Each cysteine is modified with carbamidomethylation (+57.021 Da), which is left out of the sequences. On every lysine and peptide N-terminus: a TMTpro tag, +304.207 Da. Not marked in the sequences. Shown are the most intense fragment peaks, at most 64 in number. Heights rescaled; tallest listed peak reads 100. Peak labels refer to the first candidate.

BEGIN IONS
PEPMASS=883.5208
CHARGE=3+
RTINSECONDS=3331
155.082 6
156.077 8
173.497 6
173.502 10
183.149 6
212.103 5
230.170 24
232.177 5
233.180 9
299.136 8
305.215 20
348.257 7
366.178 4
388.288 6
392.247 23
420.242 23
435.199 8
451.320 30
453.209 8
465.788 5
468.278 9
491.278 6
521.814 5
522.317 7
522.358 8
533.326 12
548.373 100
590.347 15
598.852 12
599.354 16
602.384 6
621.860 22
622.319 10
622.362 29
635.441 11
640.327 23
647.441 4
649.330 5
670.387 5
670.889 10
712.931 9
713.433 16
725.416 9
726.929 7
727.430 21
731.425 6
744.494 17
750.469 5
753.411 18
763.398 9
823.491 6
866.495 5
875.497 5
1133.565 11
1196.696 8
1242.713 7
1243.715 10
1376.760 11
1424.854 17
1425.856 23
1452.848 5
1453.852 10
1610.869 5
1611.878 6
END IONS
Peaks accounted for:
- y1+ +K, 451.320
- y2+ +P, 548.373
- y3+ +V, 647.441
- y4+ +P, 744.494
- y8++, 521.814
- y10+ +PG, 1196.696
- y10++, 598.852
- b6++, 465.788
- b10+, 1242.713
- b10++, 621.860
- b11++ +P, 670.387
- b12+ +L, 1452.848
- b12++, 726.929
- a12+, 1424.854
- internal GGP, 212.103
- internal PGGS, 299.136
- internal PGPGG, 366.178
- internal PGPGGS, 453.209
- intact tag, 305.215
- y10++ isotope, 599.354
- b10++ isotope, 622.362
- b10+ isotope, 1243.715
- a12+ isotope, 1425.856
Match: RSPLATPTGGPLPGPGGSPVPK
Estimated probability: 90%
Lower-ranked matches: nothing close
Mods: only the fixed ones
Elemental formula: C107[13C]14H200N28[15N]4O33
Calculated mass: 2647.5307 Da
Precursor mass error: +3.7 ppm
Intensity explained: 47%
Backbone bonds with an ion: 9 of 21
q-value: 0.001
Protein match: APC regulator of WNT signaling pathway 2 (Apc2, A0ABK0LAD0)
Protein positions: 1974-1995
Taxon: Rattus norvegicus
Observed mass: 2647.541 Da
Residues the ladder does not order: R1-T6, P7-G10, P13-G14, P15-S18

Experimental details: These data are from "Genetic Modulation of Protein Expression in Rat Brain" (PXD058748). The sample was sourced from Rattus norvegicus. Sample conditions: material: whole brain. Digestion was done with trypsin. The measurements used Orbitrap Fusion as the mass spectrometer and HCD for fragmentation.